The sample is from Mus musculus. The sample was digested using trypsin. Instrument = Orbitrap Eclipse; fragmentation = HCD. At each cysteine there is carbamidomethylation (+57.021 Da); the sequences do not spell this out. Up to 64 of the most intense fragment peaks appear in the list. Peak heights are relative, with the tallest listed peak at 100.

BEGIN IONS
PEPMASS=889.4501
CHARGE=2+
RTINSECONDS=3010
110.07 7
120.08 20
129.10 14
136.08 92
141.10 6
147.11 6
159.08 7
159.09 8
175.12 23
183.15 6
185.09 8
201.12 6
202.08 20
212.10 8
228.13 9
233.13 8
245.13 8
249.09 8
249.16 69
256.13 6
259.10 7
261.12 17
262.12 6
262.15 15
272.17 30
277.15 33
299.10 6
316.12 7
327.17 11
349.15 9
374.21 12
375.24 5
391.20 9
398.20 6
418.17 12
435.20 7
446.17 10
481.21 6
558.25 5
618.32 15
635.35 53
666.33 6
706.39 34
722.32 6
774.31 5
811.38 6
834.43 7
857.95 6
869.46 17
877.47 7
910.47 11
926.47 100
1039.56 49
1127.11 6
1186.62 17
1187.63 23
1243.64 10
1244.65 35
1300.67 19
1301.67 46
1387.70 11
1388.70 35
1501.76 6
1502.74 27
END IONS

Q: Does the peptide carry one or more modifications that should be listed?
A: Negative.

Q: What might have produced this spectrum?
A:
- YLNSGGFIGYAPYISR (prob. 99%)

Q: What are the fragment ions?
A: {"immonium F": 120.08, "immonium Y": 136.08, "y1": 175.12, "int(IS)": 201.12, "int(NS)": 202.08, "int(LN)": 228.13, "int(PY-CO)": 233.13, "y2-NH3": 245.13, "a2": 249.16, "int(NSG)": 259.10, "int(PY)": 261.12, "int(GGF)": 262.12, "y2": 262.15, "b2": 277.15, "int(NSGG)": 316.12, "int(SGGF)": 349.15, "int(PYI)": 374.21, "y3": 375.24, "b3": 391.20, "y5-NH3": 618.32, "y5": 635.35, "y6": 706.39, "b7-NH3": 722.32, "y7": 869.46, "y8": 926.47, "y9": 1039.56, "y10": 1186.62, "y10 M+1": 1187.63, "y11": 1243.64, "y12": 1300.67, "y13": 1387.70, "y14": 1501.76}

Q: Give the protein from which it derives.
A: Procollagen-lysine,2-oxoglutarate 5-dioxygenase 2 (Plod2, Q9R0B9), residues 163 to 178.

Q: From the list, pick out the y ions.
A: y1, y2, y3, y5, y6, y7, y8, y9, y10, y11, y12, y13 and y14.

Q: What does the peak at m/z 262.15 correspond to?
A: The peak at m/z 262.15 is the ion y2, which here means the last 2 residues (SR), charge 1+.

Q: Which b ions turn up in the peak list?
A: b2 and b3.